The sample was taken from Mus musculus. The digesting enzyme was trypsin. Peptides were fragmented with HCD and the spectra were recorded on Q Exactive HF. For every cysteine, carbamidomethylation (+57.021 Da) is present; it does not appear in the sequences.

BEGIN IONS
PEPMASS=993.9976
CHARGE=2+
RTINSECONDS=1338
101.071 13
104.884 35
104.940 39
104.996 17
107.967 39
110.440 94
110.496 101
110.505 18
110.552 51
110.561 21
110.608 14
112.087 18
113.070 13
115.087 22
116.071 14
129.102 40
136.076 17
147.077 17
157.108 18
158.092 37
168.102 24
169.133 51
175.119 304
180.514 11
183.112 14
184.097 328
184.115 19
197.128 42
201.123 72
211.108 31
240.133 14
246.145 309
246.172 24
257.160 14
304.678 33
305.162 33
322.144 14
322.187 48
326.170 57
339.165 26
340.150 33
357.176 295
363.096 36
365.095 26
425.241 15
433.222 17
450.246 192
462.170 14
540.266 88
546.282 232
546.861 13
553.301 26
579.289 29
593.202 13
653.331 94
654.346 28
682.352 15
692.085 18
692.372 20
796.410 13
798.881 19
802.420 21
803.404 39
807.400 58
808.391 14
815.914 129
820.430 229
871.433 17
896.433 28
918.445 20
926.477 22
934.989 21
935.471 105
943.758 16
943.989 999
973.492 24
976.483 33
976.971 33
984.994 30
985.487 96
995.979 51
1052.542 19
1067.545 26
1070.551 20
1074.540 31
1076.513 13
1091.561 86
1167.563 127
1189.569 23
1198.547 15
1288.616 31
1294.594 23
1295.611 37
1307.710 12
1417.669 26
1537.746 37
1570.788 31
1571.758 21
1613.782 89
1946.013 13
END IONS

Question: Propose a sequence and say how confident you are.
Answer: K[Succinyl]QPVEVDRDQLEQFR - high, 99%

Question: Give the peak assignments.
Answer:
101.071,imm(Q)
112.087,imm(R-17)
157.108,y1-18
158.092,y1-17
169.133,int PV-28
175.119,y1
197.128,int PV
201.123,a1
305.162,y2-17
322.187,y2
326.170,int PVE
339.165,b2-18
340.150,b2-17
357.176,b2
425.241,int PVEV
433.222,y3-17
450.246,y3
540.266,int PVEVD
546.282,y8^2+
553.301,b4
579.289,y4
653.331,y10^2+
692.372,y5
802.420,y6-18
803.404,y6-17
807.400,y13-17^2+
815.914,y13^2+
820.430,y6
871.433,y14-17^2+
896.433,b7
984.994,precursor-18^2+
985.487,precursor-17^2+
1052.542,b8
1074.540,y8-17
1091.561,y8
1167.563,b9
1189.569,y9-17
1288.616,y10-17
1295.611,b10
1417.669,y11-17
1537.746,b12
1613.782,y13-17

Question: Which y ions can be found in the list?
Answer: y1, y2, y3, y4, y5, y6, y8, y10 and y13.